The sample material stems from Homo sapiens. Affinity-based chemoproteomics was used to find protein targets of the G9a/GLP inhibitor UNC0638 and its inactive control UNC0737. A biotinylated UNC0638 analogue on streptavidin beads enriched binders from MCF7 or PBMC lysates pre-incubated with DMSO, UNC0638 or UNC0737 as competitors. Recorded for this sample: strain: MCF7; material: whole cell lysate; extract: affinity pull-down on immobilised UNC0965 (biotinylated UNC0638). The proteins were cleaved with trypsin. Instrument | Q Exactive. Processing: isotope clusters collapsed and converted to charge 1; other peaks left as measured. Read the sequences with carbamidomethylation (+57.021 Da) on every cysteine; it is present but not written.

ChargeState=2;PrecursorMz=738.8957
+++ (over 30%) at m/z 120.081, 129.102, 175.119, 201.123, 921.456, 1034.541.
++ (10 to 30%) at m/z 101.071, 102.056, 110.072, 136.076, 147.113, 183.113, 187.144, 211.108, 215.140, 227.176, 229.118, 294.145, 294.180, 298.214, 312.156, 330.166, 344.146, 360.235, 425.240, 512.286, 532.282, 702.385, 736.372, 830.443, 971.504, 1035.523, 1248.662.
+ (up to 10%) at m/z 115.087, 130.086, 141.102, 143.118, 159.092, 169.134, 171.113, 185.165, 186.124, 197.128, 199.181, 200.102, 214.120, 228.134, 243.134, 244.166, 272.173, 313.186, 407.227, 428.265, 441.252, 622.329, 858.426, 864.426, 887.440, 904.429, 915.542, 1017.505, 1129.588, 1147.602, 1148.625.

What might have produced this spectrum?
EVTLLGQNVNSFR - 0.99

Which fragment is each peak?
* 101.071 = imm. Q
* 102.056 = a1
* 120.081 = imm. F
* 143.118 = internal LG-CO
* 171.113 = internal LG
* 175.119 = y1
* 186.124 = internal NV-CO
* 187.144 = internal TL-CO
* 197.128 = internal TL-H2O
* 199.181 = internal LL-CO
* 201.123 = a2
* 211.108 = b2-H2O
* 214.120 = internal NV
* 215.140 = internal TL
* 227.176 = internal LL
* 229.118 = b2
* 312.156 = b3-H2O
* 330.166 = b3
* 425.240 = b4-H2O
* 622.329 = y5
* 736.372 = y6
* 864.426 = y7
* 904.429 = y8-NH3
* 921.456 = y8
* 1017.505 = y9-NH3
* 1034.541 = y9
* 1147.602 = y10
* 1248.662 = y11

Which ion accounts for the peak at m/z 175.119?
At m/z 175.119 the ion is y1, which denotes the last residue (R), charge 1+.

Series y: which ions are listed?
y1, y5, y6, y7, y8, y9, y10 and y11.

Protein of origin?
Mitochondrial tRNA methylthiotransferase CDK5RAP1 (CDK5RAP1, Q96SZ6), residues 310 to 322.

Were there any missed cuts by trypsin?
Count: 0.